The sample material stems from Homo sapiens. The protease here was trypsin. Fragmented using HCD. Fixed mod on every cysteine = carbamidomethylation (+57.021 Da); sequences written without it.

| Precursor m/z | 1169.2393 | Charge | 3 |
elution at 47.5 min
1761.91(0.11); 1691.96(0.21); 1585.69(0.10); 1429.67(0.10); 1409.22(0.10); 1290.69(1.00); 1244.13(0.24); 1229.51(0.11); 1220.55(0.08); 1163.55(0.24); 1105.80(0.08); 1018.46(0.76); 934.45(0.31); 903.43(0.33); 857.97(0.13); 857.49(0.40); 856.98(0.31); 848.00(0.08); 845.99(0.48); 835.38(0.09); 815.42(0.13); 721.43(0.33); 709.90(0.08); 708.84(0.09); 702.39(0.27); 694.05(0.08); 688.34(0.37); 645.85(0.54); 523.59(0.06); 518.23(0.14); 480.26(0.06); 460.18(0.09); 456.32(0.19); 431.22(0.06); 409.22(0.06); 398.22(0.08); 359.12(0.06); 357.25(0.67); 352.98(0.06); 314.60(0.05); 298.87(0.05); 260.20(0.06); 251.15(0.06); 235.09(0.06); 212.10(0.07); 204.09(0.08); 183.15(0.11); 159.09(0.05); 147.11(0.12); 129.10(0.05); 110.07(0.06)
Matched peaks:
ion	m/z
y1	147.11
y2	260.20
y3	357.25
y4	456.32
y6	721.43
y11	1290.69
y11 2+	645.85
y12 2+	702.39
y15	1761.91
y22 2+	1244.13
y1-H2O	129.10
y14-NH3 2+	815.42
precursor-NH3 3+	1163.55
int. PN	212.10
int. IH	251.15
int. DQD	359.12
H immonium	110.07
Assignment: (ac)-GQYQGLSQDPNSLSNLDQDLPNNMIHQVPIK [90%]
Formula: C150H237N43O52S | Theoretical neutral mass: 3504.6943 Da | Precursor error: +0.5 ppm | Explained intensity: 44% | Precursor neutral mass: 3504.696 Da